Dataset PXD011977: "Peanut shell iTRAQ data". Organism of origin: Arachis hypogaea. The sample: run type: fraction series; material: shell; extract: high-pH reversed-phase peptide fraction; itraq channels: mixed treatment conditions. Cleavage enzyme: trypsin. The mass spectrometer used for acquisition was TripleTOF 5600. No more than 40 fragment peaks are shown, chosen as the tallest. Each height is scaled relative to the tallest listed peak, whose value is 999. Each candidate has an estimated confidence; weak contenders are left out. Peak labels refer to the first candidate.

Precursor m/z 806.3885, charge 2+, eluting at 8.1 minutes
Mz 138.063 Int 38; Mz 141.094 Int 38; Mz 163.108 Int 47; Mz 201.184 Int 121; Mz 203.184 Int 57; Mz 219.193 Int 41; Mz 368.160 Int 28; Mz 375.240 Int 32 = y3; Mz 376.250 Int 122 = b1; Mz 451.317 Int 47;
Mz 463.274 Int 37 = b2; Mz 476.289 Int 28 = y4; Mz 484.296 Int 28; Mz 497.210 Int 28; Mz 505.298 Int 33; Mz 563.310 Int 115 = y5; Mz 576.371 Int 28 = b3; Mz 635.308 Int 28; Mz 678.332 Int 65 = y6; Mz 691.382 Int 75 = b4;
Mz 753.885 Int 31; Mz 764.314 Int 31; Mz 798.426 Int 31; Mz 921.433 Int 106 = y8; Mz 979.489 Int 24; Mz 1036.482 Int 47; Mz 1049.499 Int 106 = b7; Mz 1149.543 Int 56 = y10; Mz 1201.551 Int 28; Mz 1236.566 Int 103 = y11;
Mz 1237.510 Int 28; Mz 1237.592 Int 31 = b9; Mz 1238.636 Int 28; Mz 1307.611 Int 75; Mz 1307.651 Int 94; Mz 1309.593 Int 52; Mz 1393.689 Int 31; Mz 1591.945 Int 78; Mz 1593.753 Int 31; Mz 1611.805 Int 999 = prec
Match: [iTRAQ8plex]-ASIDQDDSTLSR (prob. 99%)
Chemical formula: C58[13C]7H110N19[15N]O27
Calculated mass: 1610.8054 Da
Share of listed intensity explained: 63%
Bonds covered: 8 of 11
Order not fixed by the main ion series: Q5-D6, L10-R12